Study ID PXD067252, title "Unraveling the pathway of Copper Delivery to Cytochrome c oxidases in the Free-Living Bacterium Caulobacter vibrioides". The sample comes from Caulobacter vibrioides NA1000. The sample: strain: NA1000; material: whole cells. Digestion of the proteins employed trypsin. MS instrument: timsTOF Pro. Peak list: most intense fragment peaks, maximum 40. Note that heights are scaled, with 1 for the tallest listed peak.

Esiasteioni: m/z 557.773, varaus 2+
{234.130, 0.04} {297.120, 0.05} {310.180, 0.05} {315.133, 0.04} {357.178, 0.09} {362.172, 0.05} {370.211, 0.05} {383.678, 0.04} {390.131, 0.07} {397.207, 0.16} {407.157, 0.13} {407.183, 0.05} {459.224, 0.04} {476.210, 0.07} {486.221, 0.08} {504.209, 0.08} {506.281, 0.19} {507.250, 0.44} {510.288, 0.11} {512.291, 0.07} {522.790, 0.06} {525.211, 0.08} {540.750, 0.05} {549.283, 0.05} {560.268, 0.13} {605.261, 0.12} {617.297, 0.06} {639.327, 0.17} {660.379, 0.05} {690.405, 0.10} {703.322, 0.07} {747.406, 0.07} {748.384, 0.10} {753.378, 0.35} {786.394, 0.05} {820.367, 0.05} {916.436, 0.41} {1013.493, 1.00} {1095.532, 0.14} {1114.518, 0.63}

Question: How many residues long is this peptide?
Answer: Residue count: 9.

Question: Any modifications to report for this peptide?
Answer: No, nothing to report.

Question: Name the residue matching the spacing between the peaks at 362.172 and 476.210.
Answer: Gap of 114.038 observed, consistent with residue mass 114.043 for asparagine (N).

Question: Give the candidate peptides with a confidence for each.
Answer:
1. TPYNELSYK	99%

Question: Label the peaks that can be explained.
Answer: 310.18: y2; 397.21: y3; 510.29: y4; 639.33: y5; 753.38: y6; 916.44: y7; 1013.49: y8; 507.25: y8^2; 362.17: b3; 476.21: b4; 605.26: b5; 357.18: internal-NEL; 407.16: internal-YNE; 504.21: internal-PYNE

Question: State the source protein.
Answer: Acyl esterase protein (CCNA_00989, A0A0H3C6W3), residues 78 to 86.